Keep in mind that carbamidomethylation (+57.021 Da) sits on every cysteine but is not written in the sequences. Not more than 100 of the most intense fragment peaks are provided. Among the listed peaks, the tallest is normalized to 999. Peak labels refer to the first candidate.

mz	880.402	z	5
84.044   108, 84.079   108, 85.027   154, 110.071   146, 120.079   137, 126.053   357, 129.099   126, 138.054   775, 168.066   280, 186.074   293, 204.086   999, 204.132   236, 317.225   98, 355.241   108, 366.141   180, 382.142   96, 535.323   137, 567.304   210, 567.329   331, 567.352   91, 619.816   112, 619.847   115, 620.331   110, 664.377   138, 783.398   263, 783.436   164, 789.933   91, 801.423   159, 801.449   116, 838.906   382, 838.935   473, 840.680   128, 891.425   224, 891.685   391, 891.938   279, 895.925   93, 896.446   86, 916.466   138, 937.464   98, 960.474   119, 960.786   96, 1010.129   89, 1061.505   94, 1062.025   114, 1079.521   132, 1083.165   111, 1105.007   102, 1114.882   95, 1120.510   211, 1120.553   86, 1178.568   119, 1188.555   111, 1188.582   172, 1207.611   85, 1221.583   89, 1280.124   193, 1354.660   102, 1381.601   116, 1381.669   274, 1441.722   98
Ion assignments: 204.132 -> y2 +GK, 535.323 -> y5 +AFL, 664.377 -> y6 +E, 801.423 -> y7 +H, 916.466 -> y8 +D, 1079.521 -> y9 +Y, 1354.660 -> y11 +FQ, 355.241 -> b3 +VVR, 567.329 -> b5 +PD, 783.398 -> b7 +SE, 619.816 -> b11^2, 838.906 -> b15^2, 895.925 -> b16^2 +N, 1061.505 -> y9-H2O, 1280.124 -> y22-H2O^2, 138.054 -> ox HexNAc fragment, 168.066 -> ox HexNAc-2H2O, 186.074 -> ox HexNAc-H2O, 204.086 -> ox HexNAc, 366.141 -> ox HexHexNAc, 891.425 -> Y1^4, 1120.553 -> Y0^3, 84.044 -> imm E-H2O, 84.079 -> imm K-NH3, 110.071 -> imm H, 120.079 -> imm F
First choice: VVRPDSELGERPPEDNQSFQYDHEAFLGK with an N-glycan of about 1038 Da, composition not settled
Estimated confidence: high, 90%
Observed mass: 4396.974 Da

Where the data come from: Species: Homo sapiens. Digestion: trypsin. Acquisition instrument: TripleTOF 5600.